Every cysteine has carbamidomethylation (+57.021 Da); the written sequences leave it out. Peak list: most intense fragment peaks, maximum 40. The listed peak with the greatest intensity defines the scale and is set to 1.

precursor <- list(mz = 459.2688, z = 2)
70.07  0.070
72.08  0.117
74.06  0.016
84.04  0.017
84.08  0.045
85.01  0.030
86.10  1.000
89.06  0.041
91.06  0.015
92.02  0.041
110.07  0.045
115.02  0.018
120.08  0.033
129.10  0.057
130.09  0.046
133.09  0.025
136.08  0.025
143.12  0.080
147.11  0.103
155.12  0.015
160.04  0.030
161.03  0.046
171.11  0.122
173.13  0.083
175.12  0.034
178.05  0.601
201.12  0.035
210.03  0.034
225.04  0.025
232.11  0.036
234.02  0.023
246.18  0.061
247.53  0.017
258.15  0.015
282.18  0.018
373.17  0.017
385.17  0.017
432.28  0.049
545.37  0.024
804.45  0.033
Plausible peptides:
  LGSDISVVK	high, 99%
PTMs: none
Elemental formula: C40H72N10O14
Precursor error: +0.1 ppm
Bonds covered: 7 of 8
Protein: Saccharopine dehydrogenase-like oxidoreductase (Sccpdh, Q8R127)
Precursor neutral mass: 916.523 Da
Cleavage: one end was not made by the enzyme
Ions assigned: 72.08 [imm V]; 84.08 [imm K-17]; 86.10 [imm L/I]; 129.10 [y1-18]; 130.09 [y1-17]; 143.12 [a2]; 147.11 [y1]; 171.11 [b2]; 173.13 [int IS-28]; 201.12 [int IS]; 246.18 [y2]; 258.15 [b3]; 373.17 [b4]; 432.28 [y4]; 545.37 [y5]; 804.45 [y8]

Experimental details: In terms of species, the sample is from Mus musculus. Experimental condition: strain: C57BL/6J; material: testis; time: 8 weeks of age; extract: calmodulin immunoprecipitation eluate. Cleaved with trypsin. Instrument for these spectra: Q Exactive HF. Peaks come from MaxQuant's processed lists, in which most multiply charged fragments are given as 1+.